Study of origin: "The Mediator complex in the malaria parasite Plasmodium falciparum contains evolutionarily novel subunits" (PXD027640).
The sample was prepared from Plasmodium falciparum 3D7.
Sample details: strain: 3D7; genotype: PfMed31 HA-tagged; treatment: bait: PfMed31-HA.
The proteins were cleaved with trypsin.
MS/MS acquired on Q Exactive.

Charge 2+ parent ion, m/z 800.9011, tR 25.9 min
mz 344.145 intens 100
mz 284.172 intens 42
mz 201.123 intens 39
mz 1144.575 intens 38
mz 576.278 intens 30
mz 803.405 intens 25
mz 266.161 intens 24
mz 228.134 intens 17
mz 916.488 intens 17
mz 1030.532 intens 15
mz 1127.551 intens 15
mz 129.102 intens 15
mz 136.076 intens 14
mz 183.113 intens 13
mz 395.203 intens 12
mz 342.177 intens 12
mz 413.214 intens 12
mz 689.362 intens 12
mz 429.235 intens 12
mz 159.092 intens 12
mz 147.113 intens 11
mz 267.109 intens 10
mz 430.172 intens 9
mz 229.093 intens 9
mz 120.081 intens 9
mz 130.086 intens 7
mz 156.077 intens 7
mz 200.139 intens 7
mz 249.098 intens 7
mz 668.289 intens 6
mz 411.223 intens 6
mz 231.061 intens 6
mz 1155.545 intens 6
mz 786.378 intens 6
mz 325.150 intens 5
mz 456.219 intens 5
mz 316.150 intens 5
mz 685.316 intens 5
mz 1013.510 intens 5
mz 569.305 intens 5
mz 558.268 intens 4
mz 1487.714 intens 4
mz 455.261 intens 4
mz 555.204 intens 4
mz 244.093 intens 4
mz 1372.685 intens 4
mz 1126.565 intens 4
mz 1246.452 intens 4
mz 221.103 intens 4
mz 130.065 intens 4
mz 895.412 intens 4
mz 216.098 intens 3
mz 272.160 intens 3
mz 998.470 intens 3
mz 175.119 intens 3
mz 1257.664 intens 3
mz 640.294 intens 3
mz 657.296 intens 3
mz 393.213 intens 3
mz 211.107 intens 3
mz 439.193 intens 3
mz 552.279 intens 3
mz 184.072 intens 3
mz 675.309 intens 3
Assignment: IDDINNLNIYEHK
Probability: 0.99
Alternative assignments: none
Calculated mass: 1599.7893 Da; Error: -1.0 ppm; Cleavages seen: 12 of 12; Protein match: High molecular weight rhoptry protein 2 (RhopH2, C0H571); Position in protein: 323-335; Order taken from the database: none
Ions assigned: 129.102 = y_1-H2O | 130.086 = y_1-NH3 | 136.076 = Y immonium | 147.113 = y_1 | 200.139 = internal IN-CO | 201.123 = a_2 | 211.107 = b_2-H2O | 228.134 = internal IN | 229.093 = internal NN | 231.061 = internal DD | 249.098 = internal EH-H2O | 266.161 = y_2-H2O | 267.109 = internal EH | 284.172 = y_2 | 316.150 = a_3 | 342.177 = internal INN | 344.145 = b_3 | 395.203 = y_3-H2O | 413.214 = y_3 | 430.172 = internal YEH | 455.261 = internal INNL | 456.219 = internal NNLN | 558.268 = y_4-H2O | 576.278 = y_4 | 668.289 = b_6-NH3 | 685.316 = b_6 | 689.362 = y_5 | 786.378 = y_6-NH3 | 803.405 = y_6 | 895.412 = b_8-NH3 | 916.488 = y_7 | 1013.510 = y_8-NH3 | 1030.532 = y_8 | 1126.565 = y_9-H2O | 1127.551 = y_9-NH3 | 1144.575 = y_9 | 1257.664 = y_10 | 1372.685 = y_11 | 1487.714 = y_12